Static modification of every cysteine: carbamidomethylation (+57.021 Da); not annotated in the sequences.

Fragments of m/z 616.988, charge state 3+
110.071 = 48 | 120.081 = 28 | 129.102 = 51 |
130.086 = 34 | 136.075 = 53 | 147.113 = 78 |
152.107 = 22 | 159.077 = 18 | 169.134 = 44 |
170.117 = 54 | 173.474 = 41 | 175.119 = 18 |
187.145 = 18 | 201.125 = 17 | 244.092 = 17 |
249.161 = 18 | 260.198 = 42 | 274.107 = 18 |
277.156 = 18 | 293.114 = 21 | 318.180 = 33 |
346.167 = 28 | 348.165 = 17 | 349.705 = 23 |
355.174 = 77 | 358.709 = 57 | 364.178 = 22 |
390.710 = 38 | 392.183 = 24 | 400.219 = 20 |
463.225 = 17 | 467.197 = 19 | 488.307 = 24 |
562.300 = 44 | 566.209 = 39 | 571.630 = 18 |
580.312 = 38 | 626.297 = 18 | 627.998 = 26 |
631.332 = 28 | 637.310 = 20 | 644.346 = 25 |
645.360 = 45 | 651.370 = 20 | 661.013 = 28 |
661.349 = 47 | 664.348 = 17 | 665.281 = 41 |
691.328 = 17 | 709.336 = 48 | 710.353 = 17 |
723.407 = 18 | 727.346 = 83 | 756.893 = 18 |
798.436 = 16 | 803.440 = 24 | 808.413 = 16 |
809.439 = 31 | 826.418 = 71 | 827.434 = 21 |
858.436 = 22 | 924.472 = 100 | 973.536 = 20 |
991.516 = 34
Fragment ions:
147.113	y_1 +K
260.198	y_2 +I
488.307	y_4 +EV
651.370	y_5 +Y
809.439	y_7 +SA
924.472	y_8 +D
580.312	b_4
727.346	b_5 +M(ox)
364.178	b_5++
826.418	b_6 +V
129.102	y_1-H2O
130.086	y_1-NH3
348.165	b_3-H2O
562.300	b_4-H2O
709.336	b_5-H2O
355.174	b_5-H2O++
808.413	b_6-H2O
201.125	a_2
159.077	internal-SA
274.107	internal-DSA
293.114	internal-YE
392.183	internal-YEV
110.071	H immonium
136.075	Y immonium
First choice: EVHK(hib)M(ox)VVDSAYEVIK
Conf.: good
Mods: hydroxyisobutyrylation on K4 and oxidation on M5
Chemical formula: C82H133N19O27S
Calculated mass: 1847.9339 Da
Share of listed intensity explained: 48%
Bonds covered: 9 of 14
Order not shown by the fragments: E1-K4, S9-A10, E12-V13

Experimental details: The analysed material came from Mus musculus. Proteolytic enzyme: trypsin. Mass spectrometer Q Exactive Plus, fragmentation HCD.